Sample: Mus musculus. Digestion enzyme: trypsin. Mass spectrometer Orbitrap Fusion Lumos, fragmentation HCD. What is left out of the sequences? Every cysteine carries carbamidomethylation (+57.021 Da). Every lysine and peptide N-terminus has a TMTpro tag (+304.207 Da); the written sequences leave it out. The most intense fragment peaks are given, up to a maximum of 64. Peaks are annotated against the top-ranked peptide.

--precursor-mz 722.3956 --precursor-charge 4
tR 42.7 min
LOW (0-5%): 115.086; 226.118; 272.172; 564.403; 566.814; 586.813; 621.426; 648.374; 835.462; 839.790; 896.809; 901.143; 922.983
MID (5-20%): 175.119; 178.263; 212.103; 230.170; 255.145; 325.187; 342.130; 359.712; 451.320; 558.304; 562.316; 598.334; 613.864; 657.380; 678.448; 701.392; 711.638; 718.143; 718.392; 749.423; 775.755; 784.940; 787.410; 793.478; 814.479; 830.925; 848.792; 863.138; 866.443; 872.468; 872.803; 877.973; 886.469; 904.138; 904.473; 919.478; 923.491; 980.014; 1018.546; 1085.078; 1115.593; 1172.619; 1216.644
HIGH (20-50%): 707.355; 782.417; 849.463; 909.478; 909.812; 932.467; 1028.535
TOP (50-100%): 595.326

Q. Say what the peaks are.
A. 175.119 (y1), 212.103 (int(PN)), 255.145 (y2-NH3), 272.172 (y2), 325.187 (int(LPN)), 359.712 (b4++), 558.304 (y11-NH3++), 562.316 (b3), 566.814 (y11++), 586.813 (y12-NH3++), 595.326 (y12++), 598.334 (y6), 613.864 (b9++), 648.374 (b10-H2O++), 657.380 (b10++), 701.392 (b4-NH3), 718.143 (precursor-NH3++++), 718.392 (precursor-NH3++++ iso1), 749.423 (b12++), 775.755 (y23+++), 782.417 (y8), 784.940 (b13++), 787.410 (y16++), 814.479 (b5-NH3), 830.925 (y17++), 848.792 (b23+++), 849.463 (b14++), 866.443 (y18++), 872.468 (b24+++), 872.803 (b24+++ iso1), 877.973 (b15++), 922.983 (y19++), 923.491 (y19++ iso1), 980.014 (y20++), 1018.546 (y10-NH3), 1028.535 (y21++), 1085.078 (y22++), 1115.593 (y11-NH3), 1172.619 (y12-NH3)

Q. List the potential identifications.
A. AADRLPNLASPSAEGPPRPSPGTAPR
Reliability: almost certain

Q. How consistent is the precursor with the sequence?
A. Using the theoretical m/z of 722.3931, one obtains an error of +3.5 ppm.

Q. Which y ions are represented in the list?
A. y1, y2, y6, y8, y11, y12, y16, y17, y18, y19, y20, y21, y22 and y23.

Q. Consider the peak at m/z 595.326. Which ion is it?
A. The peak at m/z 595.326 is the ion y12++, which here means the last 12 residues (GPPRPSPGTAPR), charge 2+.